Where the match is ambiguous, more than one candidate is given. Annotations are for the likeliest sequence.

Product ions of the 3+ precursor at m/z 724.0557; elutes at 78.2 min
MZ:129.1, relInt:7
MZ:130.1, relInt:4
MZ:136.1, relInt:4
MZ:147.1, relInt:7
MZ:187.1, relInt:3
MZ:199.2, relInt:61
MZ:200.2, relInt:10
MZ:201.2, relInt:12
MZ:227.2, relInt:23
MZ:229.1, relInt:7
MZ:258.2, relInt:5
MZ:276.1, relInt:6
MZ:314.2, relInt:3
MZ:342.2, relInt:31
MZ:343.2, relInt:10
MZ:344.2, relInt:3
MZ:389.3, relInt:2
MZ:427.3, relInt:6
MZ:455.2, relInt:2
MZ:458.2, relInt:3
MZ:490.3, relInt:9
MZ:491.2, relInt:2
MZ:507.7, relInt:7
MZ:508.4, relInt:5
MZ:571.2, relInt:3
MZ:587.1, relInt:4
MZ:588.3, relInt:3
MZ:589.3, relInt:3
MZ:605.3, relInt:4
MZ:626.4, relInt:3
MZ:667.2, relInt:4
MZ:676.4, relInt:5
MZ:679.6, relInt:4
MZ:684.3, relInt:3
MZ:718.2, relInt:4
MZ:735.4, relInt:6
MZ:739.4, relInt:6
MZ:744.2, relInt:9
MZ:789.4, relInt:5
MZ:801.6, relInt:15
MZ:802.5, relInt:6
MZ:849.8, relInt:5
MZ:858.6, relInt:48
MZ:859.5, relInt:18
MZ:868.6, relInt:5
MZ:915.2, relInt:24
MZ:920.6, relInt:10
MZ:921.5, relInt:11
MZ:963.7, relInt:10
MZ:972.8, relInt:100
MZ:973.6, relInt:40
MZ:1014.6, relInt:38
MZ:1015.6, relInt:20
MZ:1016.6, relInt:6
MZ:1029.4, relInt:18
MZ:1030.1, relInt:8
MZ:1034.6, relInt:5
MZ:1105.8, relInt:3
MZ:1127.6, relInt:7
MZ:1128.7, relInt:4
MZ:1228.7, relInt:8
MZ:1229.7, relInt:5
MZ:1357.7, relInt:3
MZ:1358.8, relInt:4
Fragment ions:
147.1 y1
276.1 y2
389.3 y3
490.3 y4
605.3 y5
676.4 y6
789.4 y7
1014.6 y9
507.7 y9^2+
1127.6 y10
1228.7 y11
1357.7 y12
679.6 y12^2+
744.2 y13^2+
801.6 y14^2+
858.6 y15^2+
915.2 y16^2+
972.8 y17^2+
1029.4 y18^2+
227.2 b2
342.2 b3
455.2 b4
684.3 b6
129.1 y1-H2O
258.2 y2-H2O
963.7 y17-H2O^2+
199.2 a2
314.2 a3
427.3 a4
491.2 y4 iso1
1015.6 y9 iso1
1128.7 y10 iso1
1229.7 y11 iso1
Interpretation: LLDINDEETLPKLADTLEK 99%
Mods: none | Precursor error: +1.7 ppm | Explained intensity: 70% | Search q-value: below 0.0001 | Taxon: Mus musculus | Observed mass: 2169.145 Da | Residues the ladder does not order: P11-K12

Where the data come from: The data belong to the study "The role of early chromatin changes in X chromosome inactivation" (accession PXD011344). Derived from Mus musculus. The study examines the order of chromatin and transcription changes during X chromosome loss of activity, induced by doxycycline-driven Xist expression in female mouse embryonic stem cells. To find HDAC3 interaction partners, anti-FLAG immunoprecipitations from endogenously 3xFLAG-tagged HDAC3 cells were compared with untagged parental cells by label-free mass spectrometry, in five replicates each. The sample: strain: TX1072 female embryonic stem cell line or derived clone; material: embryonic stem cell nuclear extract; extract: anti-FLAG immunoprecipitation, on-bead digest. Peptides were generated by digestion with trypsin. How were the spectra acquired? On Orbitrap Fusion, using HCD. Fragments were measured at unit resolution, so match them within 0.5 m/z.